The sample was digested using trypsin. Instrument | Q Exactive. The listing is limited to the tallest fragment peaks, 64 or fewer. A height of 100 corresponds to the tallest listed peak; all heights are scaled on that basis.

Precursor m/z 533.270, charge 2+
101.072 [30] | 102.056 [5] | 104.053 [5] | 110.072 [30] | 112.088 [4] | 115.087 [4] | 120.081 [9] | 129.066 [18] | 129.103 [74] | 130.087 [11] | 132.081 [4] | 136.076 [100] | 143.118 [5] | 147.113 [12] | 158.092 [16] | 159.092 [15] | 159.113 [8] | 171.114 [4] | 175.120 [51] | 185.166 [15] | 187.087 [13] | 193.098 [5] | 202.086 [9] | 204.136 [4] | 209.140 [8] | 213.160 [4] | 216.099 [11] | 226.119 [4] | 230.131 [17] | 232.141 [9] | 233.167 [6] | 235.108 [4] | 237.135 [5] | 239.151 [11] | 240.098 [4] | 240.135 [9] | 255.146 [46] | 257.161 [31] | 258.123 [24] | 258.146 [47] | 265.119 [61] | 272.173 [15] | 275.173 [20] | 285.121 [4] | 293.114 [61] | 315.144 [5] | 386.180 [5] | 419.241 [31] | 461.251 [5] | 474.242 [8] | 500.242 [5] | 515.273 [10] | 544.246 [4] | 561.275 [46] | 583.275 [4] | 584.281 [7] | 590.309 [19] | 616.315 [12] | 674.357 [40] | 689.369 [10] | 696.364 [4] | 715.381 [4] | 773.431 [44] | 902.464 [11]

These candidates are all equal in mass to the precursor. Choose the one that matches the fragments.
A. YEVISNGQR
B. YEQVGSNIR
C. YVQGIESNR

The answer is YEVISNGQR, option A. Totals of matched b and y ions: 7 for A, 4 for B and 2 for C.

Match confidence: 99%
Peak labels: immonium Q (101.07), immonium E (102.06), immonium R-NH3 (112.09), immonium Y (136.08), y1-NH3 (158.09), y1 (175.12), a2 (265.12), b2 (293.11), y4 (474.24), y5-NH3 (544.25), y5 (561.28), y6 (674.36), y7 (773.43), y8 (902.46)